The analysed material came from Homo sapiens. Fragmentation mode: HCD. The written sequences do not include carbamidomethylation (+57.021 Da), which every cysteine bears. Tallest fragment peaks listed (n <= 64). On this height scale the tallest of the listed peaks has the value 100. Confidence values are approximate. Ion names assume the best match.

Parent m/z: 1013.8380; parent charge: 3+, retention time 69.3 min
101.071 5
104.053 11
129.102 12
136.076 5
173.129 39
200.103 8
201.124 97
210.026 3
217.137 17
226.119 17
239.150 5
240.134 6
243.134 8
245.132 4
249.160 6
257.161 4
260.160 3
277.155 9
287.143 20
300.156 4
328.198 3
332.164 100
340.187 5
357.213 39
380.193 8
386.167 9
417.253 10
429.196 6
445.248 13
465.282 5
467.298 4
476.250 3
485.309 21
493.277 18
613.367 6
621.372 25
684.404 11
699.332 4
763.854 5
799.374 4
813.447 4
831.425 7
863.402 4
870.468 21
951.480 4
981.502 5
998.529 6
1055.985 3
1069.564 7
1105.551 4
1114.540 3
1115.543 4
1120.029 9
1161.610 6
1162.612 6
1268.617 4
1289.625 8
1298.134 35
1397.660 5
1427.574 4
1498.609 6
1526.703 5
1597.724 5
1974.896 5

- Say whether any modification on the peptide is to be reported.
  No, none.

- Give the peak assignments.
  y2 260.160 | y3 357.213 | y4 485.309 | y5 613.367 | y6 684.404 | y7 813.447 | y8 870.468 | y9 998.529 | y10 1069.564 | y17 1974.896 | y23^2 1298.134 | b2 201.124 | b3 332.164 | b4 445.248 | y2-NH3 243.134 | y3-NH3 340.187 | y4-H2O 467.298 | y9-NH3 981.502 | y23-NH3^2 1289.625 | a2 173.129 | a4 417.253 | int(AQ) 200.103 | int(MI-CO) 217.137 | int(PQ) 226.119 | int(MI) 245.132 | int(QK) 257.161 | int(AQK) 328.198 | int(PGPQ) 380.193 | int(EAQG) 386.167 | int(PGPQL) 493.277 | int(PGPQLK) 621.372 | imm. Q 101.071 | imm. M 104.053 | imm. Y 136.076

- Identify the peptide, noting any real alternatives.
  TVMIPGPQLKPEEEYEEAQGEAQKPQL [0.99]

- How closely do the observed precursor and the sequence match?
  By calculation the m/z is 1013.8375, which means an error of +0.5 ppm.